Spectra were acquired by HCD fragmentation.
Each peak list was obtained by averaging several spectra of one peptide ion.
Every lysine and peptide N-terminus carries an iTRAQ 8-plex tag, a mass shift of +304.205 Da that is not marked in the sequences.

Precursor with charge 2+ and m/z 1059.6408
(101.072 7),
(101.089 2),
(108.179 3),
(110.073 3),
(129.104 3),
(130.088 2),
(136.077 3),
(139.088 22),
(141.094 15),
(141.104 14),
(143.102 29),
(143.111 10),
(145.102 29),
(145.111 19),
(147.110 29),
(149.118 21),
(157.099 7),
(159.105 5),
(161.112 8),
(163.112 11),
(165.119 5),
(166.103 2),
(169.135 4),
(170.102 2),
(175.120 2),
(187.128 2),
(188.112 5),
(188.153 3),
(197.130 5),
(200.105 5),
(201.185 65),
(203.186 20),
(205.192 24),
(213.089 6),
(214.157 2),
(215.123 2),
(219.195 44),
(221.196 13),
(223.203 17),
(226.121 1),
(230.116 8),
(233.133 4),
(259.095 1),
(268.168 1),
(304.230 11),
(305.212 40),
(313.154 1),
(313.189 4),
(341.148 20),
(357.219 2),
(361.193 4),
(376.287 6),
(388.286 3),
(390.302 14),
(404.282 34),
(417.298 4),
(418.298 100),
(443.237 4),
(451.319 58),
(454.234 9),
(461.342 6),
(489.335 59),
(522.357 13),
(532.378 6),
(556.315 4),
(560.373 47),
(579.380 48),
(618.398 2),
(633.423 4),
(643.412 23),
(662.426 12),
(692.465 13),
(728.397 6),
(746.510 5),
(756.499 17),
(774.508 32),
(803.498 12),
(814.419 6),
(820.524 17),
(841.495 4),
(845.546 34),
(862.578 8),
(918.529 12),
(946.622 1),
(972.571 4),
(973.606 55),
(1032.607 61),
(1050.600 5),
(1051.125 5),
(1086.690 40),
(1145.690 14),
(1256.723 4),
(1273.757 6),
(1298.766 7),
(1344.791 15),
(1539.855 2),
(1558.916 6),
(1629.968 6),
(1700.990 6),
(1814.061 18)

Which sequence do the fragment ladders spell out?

The precursor at m/z 1059.6408, charge 2+, has a neutral mass of 2117.267 Da.

y ions in order from the C-terminus, measured from water plus a proton (19.018):
y1 451.319: +432.301 = K(+304.21)
y2 522.357: +71.038 = A
y3 579.380: +57.023 = G
y4 692.465: +113.085 = L/I
y5 820.524: +128.059 = Q
y7 1032.607: +212.083 = a mass that would fit D + P
y8 1145.690: +113.083 = L/I
y9 1273.757: +128.067 = Q
y10 1344.791: +71.034 = A
y12 1558.916: +214.125 = a mass that would fit L/I + T
y13 1629.968: +71.052 = A
y14 1700.990: +71.022 = A
Delta mass, final y ion to intact peptide (MH+): 417.28 = L/I with the terminal +304.21

The b ions, taken from the N-terminus, build up from a proton (1.007):
b1 418.298: +417.291 = L/I with the terminal +304.21
b2 489.335: +71.037 = A
b3 560.373: +71.038 = A
b5 774.508: +214.135 = a mass that would fit L/I + T
b6 845.546: +71.038 = A
b7 973.606: +128.060 = Q
b8 1086.690: +113.084 = L/I
b10 1298.766: +212.076 = a mass that would fit D + P

So far the sequence reads LAA{214.135}AQL{212.076}QLGAK, with masses in place of the unread parts. L = Leu or Ile.

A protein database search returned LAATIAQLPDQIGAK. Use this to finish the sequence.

214.135 Da is TI, whose residues add up to 214.132.
212.076 Da is PD, whose residues add up to 212.080.
The whole peptide comes to 2117.267 Da, against 2117.267 measured.

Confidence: 99%
Assignments:
101.07	imm(Q)
200.11	internal AQ
213.09	internal PD
305.21	intact tag
313.19	internal IAQ
341.15	internal PDQ
357.22	internal AATI
390.30	a1
418.30	b1
451.32	y1
454.23	internal QLPD
461.34	a2
489.34	b2
522.36	y2
532.38	a3
560.37	b3
579.38	y3
643.41	b4-18
692.47	y4
746.51	a5
756.50	b5-18
774.51	b5
803.50	y5-17
820.52	y5
845.55	b6
918.53	y6-17
973.61	b7
1032.61	y7
1051.13	precursor-17^2
1086.69	b8
1145.69	y8
1256.72	y9-17
1273.76	y9
1298.77	b10
1344.79	y10
1558.92	y12
1629.97	y13
1700.99	y14